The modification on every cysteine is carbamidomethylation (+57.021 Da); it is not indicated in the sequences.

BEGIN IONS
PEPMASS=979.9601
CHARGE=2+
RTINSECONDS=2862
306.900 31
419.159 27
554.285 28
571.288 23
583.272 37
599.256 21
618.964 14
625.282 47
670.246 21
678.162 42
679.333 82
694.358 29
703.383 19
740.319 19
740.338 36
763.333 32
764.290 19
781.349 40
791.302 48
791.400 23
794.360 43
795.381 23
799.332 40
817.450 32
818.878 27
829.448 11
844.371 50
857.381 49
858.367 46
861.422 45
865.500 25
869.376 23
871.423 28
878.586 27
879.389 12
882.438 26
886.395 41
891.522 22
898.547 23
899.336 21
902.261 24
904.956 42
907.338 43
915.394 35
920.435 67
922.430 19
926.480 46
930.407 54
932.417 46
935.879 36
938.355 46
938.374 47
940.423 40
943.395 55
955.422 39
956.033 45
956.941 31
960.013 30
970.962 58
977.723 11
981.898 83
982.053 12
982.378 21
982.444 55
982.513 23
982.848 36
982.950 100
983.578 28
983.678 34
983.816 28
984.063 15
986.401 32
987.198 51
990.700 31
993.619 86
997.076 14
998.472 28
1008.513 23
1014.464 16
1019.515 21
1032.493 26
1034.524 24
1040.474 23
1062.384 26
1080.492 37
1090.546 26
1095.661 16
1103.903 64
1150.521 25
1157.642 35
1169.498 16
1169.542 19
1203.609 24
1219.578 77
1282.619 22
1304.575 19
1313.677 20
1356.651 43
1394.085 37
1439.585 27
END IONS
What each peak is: y7 (791.400), y8 (920.435), y9 (1019.515), y10 (1090.546), y11 (1219.578), y12 (1356.651), y15²⁺ (844.371), b7 (740.338), b8 (869.376), b9 (940.423), y16-NH3²⁺ (879.389), b11-H2O (1150.521), parent-H2O²⁺ (970.962)
Proposed peptide: IASEMAHEAVELTAAEMR, 0.90
Modified residues: none
Chemical formula: C81H135N23O29S2
Share of listed intensity explained: 15%
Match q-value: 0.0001
Neutral mass: 1957.906 Da

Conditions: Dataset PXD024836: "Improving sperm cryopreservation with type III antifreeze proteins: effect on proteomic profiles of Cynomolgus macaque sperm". Peptides were produced with trypsin as the protease. MS instrument: timsTOF Pro.